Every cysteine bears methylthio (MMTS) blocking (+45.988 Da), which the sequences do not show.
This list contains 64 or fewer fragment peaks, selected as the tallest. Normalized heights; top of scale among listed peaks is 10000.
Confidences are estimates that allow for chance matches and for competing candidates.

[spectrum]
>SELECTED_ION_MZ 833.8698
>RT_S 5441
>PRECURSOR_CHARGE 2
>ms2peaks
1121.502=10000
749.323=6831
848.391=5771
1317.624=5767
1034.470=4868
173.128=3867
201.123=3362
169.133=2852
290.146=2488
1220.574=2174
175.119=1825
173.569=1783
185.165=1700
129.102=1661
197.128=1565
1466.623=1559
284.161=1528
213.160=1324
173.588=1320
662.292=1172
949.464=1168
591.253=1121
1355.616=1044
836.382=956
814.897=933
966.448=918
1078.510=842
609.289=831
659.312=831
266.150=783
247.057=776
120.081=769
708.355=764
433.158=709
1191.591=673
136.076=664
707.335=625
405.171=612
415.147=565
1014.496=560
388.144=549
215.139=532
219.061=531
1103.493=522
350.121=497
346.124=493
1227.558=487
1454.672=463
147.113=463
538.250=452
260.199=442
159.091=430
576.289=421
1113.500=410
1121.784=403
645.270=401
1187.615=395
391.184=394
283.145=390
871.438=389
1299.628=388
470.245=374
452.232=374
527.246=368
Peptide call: SLCPVSWVSAWDDR
Confidence: 0.99
Formula: C73H107N19O22S2
Monoisotopic mass: 1665.7279 Da
Precursor mass error: -1.7 ppm
Explained intensity: 71%
Backbone bonds with an ion: 12 of 13
Source protein: Cytochrome c oxidase subunit 6B1 (Cox6b1, P56391)
Residues: 63-76
Protein's organism: Mus musculus
Observed mass: 1665.725 Da
Residues the ladder does not order: S1-L2
Peak labels:
| m/z | ion |
|---|---|
| 1121.502 | y(9) |
| 749.323 | y(6) |
| 848.391 | y(7) |
| 1317.624 | y(11) |
| 1034.470 | y(8) |
| 173.128 | a(2) |
| 201.123 | b(2) |
| 169.133 | int(PV-28) |
| 290.146 | y(2) |
| 1220.574 | y(10) |
| 175.119 | y(1) |
| 197.128 | int(PV) |
| 1466.623 | y(12) |
| 284.161 | int(PVS) |
| 662.292 | y(5) |
| 591.253 | y(4) |
| 659.312 | y(11)^2 |
| 266.150 | int(PVS-18) |
| 247.057 | int(CP) |
| 433.158 | int(CPVS) |
| 405.171 | y(3) |
| 388.144 | y(3)-17 |
| 219.061 | int(CP-28) |
| 1103.493 | y(9)-18 |
| 350.121 | b(3) |
| 346.124 | int(CPV) |
| 159.091 | immonium W |
| 645.270 | y(5)-17 |
Another precursor seems to contribute: VLVGANFEEVAFDEK (2+), giving y(1) 147.113, b(2) 213.160, y(3) 391.184, y(4) 538.250, y(5) 609.289, y(6) 708.355, y(8) 966.448, y(10) 1227.558, y(12) 1355.616, y(13) 1454.672

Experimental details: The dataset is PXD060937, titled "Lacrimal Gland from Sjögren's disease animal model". The sample analysed here came from Mus musculus. The sample: material: lacrimal gland; strain: BALB/c; health: healthy control; time: 38 weeks of age; extract: urea lysate, S-Trap tryptic digest. Peptides were produced with trypsin as the protease. Run on Orbitrap Fusion ETD, fragmented with HCD.